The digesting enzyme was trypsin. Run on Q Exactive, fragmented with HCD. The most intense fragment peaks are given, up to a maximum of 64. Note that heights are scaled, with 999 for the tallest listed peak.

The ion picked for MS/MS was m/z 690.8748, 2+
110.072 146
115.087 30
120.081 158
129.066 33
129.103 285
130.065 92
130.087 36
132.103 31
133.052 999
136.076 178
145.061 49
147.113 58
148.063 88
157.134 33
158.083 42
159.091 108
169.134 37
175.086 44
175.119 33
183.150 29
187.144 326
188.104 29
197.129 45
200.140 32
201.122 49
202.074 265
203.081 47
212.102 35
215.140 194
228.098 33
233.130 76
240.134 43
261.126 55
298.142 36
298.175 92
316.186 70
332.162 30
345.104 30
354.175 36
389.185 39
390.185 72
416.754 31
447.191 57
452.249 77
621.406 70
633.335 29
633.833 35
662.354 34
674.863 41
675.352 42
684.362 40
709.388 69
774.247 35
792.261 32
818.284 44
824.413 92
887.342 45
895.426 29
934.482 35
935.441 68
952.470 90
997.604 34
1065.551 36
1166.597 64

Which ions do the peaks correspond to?
- y1, 147.113
- y4, 452.249
- y7, 709.388
- y8, 824.413
- y9, 952.470
- y10, 1065.551
- y11, 1166.597
- b2, 215.140
- b3, 316.186
- y1-H2O, 129.103
- y1-NH3, 130.087
- y9-NH3, 935.441
- b2-H2O, 197.129
- b3-H2O, 298.175
- a2, 187.144
- imm F, 120.081

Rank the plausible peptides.
TLTIQDSGIGFTK, confident